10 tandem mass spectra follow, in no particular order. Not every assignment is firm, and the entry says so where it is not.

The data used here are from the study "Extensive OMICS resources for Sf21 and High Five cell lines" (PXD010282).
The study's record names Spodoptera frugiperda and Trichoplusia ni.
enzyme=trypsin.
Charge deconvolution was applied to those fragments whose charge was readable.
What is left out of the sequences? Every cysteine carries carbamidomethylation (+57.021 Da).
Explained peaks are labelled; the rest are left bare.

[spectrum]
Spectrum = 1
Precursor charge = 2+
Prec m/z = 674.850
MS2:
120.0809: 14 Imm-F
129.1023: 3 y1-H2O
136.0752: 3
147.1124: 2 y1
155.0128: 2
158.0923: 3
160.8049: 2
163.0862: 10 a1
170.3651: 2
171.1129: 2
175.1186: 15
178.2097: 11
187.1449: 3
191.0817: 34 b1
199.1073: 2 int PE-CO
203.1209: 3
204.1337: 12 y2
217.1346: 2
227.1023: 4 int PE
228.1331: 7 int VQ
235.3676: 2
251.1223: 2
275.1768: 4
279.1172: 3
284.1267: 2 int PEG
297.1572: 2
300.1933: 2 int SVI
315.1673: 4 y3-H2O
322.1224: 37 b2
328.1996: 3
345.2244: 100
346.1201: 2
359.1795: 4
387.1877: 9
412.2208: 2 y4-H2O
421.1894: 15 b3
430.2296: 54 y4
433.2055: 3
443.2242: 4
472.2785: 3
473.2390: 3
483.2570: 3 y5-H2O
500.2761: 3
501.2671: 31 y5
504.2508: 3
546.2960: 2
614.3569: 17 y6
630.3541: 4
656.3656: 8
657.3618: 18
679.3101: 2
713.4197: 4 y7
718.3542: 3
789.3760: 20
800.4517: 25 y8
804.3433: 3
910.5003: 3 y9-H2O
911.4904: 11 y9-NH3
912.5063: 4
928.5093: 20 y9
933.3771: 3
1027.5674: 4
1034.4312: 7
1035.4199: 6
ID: [Carbamyl]-FMVQSVIAPEGK (prob. 90%)
Chemical formula: C60H97N15O18S
Calculated mass: 1347.6857 Da
Bonds covered: 10 of 11
Protein match: Vesicle-associated membrane protein/synaptobrevin-binding protein isoform X1 (LOC113494037, A0A7E5VI16)
Species: Trichoplusia ni

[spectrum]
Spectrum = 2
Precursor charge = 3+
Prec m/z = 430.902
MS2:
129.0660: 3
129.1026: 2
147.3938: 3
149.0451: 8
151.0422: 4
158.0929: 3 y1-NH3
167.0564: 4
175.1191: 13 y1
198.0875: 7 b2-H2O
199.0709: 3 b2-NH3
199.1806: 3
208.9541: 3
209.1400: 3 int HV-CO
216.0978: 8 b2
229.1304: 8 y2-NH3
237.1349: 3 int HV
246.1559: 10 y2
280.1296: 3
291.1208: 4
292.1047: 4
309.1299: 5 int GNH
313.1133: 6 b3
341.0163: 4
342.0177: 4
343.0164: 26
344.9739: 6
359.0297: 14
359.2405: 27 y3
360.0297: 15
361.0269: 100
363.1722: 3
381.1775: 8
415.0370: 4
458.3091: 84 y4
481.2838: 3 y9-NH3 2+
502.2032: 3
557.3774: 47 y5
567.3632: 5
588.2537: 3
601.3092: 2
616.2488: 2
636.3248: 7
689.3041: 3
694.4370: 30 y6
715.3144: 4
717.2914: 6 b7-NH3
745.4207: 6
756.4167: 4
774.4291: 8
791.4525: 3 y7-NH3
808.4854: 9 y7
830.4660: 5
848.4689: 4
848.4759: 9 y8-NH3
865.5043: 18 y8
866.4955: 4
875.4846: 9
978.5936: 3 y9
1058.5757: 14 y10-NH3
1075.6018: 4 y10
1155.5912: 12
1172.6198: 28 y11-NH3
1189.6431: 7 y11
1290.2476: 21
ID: TNN[Ammonia-loss]LGNHVVIAR (prob. 50%) or TNNLGN[Ammonia-loss]HVVIAR (prob. 20%)
These differ only in where the modification sits.

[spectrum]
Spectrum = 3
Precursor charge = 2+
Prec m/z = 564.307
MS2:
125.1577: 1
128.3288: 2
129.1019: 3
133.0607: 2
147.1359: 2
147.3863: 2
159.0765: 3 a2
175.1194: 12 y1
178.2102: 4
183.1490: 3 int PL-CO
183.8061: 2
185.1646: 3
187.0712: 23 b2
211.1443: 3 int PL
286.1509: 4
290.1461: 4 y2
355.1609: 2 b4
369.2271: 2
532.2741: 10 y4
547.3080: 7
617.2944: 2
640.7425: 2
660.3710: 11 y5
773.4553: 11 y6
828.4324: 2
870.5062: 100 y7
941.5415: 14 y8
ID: DAAPLKLEDR (prob. 99%)
Chemical formula: C48H82N14O17
Calculated mass: 1126.5982 Da
Bonds covered: 7 of 9
Protein match: Glutaredoxin-3 (LOC113505840, A0A7E5WW12)
Species: Trichoplusia ni

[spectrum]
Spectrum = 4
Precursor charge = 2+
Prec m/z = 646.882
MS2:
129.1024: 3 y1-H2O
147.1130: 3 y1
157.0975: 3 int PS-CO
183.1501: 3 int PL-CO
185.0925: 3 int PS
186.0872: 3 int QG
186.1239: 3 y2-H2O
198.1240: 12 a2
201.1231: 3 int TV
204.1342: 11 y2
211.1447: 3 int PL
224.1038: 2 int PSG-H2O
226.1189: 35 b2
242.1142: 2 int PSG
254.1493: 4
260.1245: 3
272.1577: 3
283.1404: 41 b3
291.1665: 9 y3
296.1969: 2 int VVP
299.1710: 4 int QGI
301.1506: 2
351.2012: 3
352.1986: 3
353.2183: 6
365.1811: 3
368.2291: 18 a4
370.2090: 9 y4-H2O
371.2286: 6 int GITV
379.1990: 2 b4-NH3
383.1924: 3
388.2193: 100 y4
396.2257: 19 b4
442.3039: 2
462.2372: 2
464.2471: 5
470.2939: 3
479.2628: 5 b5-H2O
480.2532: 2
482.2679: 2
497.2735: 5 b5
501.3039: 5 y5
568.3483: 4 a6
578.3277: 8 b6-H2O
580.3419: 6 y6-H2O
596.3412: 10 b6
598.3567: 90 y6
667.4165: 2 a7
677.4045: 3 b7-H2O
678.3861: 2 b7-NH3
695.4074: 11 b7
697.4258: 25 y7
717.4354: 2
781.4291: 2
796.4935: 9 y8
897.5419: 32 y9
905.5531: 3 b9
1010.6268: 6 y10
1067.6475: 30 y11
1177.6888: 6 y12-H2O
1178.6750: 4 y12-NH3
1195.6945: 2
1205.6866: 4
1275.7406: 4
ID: PQGITVVPLPSGK (prob. 99%)
Chemical formula: C59H101N15O17
Calculated mass: 1291.7500 Da
Bonds covered: 11 of 12
Protein match: 1-Cys peroxiredoxin (LOC113495619, A0A7E5VPM0)
Species: Trichoplusia ni

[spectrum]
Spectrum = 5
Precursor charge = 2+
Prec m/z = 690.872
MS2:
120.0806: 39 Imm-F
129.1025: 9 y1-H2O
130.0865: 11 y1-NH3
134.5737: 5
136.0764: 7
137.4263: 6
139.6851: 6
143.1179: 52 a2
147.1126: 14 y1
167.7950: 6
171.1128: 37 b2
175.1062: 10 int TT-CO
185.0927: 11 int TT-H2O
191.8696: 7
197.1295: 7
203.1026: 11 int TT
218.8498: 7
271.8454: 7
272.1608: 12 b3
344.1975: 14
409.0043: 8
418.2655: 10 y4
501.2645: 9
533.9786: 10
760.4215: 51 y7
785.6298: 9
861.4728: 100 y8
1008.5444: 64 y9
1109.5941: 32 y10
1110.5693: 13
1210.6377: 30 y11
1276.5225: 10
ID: AVTTFTNN[Deamidated]LSALK (prob. 50%) or AVTTFTN[Deamidated]NLSALK (prob. 50%)
These differ only in where the modification sits.

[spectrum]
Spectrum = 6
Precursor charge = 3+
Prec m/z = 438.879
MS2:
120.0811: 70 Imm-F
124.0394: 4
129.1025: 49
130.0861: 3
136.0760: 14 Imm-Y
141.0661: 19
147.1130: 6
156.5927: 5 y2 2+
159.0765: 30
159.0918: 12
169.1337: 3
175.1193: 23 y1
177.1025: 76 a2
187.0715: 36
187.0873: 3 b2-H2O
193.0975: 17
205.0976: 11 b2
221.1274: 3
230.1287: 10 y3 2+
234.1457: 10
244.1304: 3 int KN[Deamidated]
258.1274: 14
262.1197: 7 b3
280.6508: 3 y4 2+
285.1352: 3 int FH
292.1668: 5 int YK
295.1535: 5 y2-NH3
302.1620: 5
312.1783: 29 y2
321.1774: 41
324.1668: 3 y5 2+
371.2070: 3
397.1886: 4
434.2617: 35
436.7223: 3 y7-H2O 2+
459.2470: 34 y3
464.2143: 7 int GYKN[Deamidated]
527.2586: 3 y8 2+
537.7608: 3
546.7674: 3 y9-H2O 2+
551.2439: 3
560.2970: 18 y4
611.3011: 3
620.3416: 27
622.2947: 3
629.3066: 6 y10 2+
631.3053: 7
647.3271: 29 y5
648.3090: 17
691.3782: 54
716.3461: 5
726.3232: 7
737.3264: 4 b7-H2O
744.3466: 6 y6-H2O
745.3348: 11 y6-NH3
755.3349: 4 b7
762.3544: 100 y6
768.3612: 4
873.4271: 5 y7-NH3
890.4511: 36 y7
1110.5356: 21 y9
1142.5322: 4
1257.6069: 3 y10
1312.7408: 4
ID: GFGYKN[Deamidated]STFHR (prob. 99%)
Chemical formula: C60H83N17O17
Calculated mass: 1313.6153 Da
Bonds covered: 10 of 10
Protein match: Peptidyl-prolyl cis-trans isomerase (LOC113500627, A0A7E5WAQ5)
Species: Trichoplusia ni

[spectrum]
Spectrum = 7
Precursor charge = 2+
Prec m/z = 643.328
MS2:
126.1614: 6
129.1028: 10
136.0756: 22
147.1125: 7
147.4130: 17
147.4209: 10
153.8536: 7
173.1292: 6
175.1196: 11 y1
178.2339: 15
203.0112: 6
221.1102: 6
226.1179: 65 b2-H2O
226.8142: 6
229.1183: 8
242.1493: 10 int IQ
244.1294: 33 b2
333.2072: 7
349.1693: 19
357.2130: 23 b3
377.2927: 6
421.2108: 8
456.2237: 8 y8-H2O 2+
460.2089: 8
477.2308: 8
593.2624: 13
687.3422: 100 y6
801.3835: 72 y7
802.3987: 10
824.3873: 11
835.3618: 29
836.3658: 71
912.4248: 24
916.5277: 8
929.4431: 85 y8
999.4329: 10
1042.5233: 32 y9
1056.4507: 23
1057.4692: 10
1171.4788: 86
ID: [Carbamyl]-SIIQNPSEAQR (prob. 85%)
Chemical formula: C52H88N18O20
Calculated mass: 1284.6422 Da
Bonds covered: 5 of 10

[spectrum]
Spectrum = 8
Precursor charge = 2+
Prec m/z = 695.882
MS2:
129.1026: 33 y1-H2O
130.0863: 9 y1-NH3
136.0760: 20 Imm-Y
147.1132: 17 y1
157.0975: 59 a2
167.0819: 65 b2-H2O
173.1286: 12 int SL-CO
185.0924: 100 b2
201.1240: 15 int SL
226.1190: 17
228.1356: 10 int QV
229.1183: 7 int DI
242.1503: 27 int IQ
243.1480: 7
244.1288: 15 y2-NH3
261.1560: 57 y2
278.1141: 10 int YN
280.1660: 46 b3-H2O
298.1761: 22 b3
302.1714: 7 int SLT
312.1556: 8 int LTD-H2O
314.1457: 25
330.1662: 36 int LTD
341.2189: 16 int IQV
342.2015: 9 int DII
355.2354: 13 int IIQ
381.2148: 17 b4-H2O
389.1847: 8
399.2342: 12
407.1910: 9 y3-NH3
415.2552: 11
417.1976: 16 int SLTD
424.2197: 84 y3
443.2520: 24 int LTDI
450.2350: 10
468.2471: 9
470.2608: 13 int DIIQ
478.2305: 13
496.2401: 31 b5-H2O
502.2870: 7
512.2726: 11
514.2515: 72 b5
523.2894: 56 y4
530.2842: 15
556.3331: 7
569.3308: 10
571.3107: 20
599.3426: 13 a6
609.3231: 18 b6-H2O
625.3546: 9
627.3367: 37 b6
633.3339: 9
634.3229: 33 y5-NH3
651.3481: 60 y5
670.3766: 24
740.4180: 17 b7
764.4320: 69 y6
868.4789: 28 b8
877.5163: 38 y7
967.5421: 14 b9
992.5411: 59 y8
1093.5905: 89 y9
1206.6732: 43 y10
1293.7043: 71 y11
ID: PSLTDIIQVYNK (prob. 99%)
Chemical formula: C63H103N15O20
Calculated mass: 1389.7504 Da
Bonds covered: 11 of 11
Protein match: Nucleolar protein dao-5 isoform X1 (LOC113495465, A0A7E5VNZ1)
Species: Trichoplusia ni

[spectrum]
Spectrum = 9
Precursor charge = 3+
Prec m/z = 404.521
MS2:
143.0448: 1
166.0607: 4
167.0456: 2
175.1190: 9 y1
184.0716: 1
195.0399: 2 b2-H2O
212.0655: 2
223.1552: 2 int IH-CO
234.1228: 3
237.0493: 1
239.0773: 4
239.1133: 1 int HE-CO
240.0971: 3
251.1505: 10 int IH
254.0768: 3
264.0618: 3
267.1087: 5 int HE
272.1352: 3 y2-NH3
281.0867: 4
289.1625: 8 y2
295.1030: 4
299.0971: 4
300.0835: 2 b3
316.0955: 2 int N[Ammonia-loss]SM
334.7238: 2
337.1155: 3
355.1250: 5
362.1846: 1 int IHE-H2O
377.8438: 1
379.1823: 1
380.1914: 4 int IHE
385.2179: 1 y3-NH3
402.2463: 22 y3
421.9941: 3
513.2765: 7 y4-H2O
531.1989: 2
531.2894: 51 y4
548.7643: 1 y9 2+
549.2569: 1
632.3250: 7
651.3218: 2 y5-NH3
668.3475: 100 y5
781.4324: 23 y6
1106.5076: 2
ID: DN[Ammonia-loss]SMIHELNR (prob. 70%)

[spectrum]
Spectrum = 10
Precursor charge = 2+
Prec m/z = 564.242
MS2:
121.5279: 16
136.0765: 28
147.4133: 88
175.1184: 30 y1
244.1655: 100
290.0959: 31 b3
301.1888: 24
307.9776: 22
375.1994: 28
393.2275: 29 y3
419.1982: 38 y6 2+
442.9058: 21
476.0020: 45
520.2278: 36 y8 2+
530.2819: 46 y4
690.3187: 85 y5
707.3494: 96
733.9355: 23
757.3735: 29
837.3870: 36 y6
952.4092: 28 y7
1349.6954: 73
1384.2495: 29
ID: SSDFCHAFR isolated at M+1 (prob. 99%)
Chemical formula: C48H67N15O15S
Calculated mass: 1125.4662 Da
Bonds covered: 7 of 8